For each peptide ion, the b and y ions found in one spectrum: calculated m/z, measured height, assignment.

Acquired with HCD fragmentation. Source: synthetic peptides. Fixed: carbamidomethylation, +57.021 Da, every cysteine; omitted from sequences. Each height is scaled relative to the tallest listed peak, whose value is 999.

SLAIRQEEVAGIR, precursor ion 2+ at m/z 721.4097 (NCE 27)
* 175.119; 999 y1
* 201.123; 218 b2
* 272.160; 399 b3
* 416.262; 147 y4
* 515.330; 738 y5
* 541.346; 301 b5
* 577.812; 154 b11++
* 644.373; 481 y6
* 773.415; 193 y7
* 798.447; 396 b7
* 901.474; 587 y8
* 927.489; 591 b8
* 1026.558; 204 b9
* 1097.595; 246 b10
* 1154.616; 339 b11

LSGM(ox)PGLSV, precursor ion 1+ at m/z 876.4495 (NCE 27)
* 201.123; 7 b2
* 205.118; 6 y2
* 258.145; 38 b3
* 318.202; 12 y3
* 375.224; 6 y4
* 405.180; 145 b4
* 472.277; 999 y5
* 502.233; 14 b5
* 559.254; 107 b6
* 619.312; 22 y6
* 672.339; 162 b7
* 676.333; 16 y7
* 759.371; 63 b8
* 763.365; 8 y8

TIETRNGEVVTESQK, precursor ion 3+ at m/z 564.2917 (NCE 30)
* 147.113; 130 y1
* 215.139; 149 b2
* 344.182; 11 b3
* 362.203; 45 y3
* 491.246; 36 y4
* 592.294; 169 y5
* 665.336; 20 b12++
* 674.347; 157 y12++
* 691.362; 122 y6
* 738.868; 999 y13++
* 790.430; 32 y7
* 795.410; 63 y14++
* 901.437; 97 b8
* 1000.506; 61 b9